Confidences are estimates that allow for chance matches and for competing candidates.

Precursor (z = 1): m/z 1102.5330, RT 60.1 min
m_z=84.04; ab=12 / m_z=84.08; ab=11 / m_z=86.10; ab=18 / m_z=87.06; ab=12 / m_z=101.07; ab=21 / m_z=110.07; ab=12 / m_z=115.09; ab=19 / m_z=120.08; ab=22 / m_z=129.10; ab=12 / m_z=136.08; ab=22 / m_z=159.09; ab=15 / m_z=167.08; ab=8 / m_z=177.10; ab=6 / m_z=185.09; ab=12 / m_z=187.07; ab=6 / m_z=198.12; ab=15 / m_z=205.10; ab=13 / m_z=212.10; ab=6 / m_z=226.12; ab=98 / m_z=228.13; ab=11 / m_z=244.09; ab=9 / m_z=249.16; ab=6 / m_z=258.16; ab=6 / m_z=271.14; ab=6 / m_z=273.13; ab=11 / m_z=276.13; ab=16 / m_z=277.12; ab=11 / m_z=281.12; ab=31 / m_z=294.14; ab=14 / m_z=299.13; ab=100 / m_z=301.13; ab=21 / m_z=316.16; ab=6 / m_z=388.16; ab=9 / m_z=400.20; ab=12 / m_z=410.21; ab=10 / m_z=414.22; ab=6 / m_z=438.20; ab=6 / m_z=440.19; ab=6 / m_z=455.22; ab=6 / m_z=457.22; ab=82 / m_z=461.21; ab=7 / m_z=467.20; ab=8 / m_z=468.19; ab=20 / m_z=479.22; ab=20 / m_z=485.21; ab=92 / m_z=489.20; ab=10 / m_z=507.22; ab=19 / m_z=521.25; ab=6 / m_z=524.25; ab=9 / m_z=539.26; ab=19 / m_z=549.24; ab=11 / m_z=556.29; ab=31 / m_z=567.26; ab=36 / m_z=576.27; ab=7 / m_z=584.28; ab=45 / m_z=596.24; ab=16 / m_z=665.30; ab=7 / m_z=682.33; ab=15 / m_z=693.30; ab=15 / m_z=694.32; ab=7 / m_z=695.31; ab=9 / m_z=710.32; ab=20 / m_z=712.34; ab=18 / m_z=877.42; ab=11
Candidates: {"PQPSNWVQF": "very strong"}
Modifications: none
Monoisotopic mass: 1101.5243 Da
Mass error: +1.3 ppm
Explained intensity: 53%
Cleavages seen: 4 of 8
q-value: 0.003
Protein: Adaptin ear-binding coat-associated protein 1 (NECAP1, Q8NC96)
Species: Homo sapiens
Measured neutral mass: 1101.526 Da
Peak annotations: y2 at 294.14 | y7 at 877.42 | b2 at 226.12 | b5 at 524.25 | b6 at 710.32 | y2-H2O at 276.13 | b5-NH3 at 507.22 | b6-NH3 at 693.30 | a2 at 198.12 | a6 at 682.33 | internal PSN-H2O at 281.12 | internal PSN at 299.13 | internal SNW at 388.16 | internal NWV at 400.20 | internal WVQ at 414.22 | internal PSNW at 485.21 | internal PSNWV at 584.28 | internal PSNWVQ at 712.34 | imm. Q-NH3 at 84.04 | imm. N at 87.06 | imm. Q at 101.07 | imm. F at 120.08 | imm. W at 159.09

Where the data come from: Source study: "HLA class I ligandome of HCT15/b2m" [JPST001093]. The sample was prepared from Homo sapiens. The workflow contained no protease digestion step. MS/MS acquired on Q Exactive.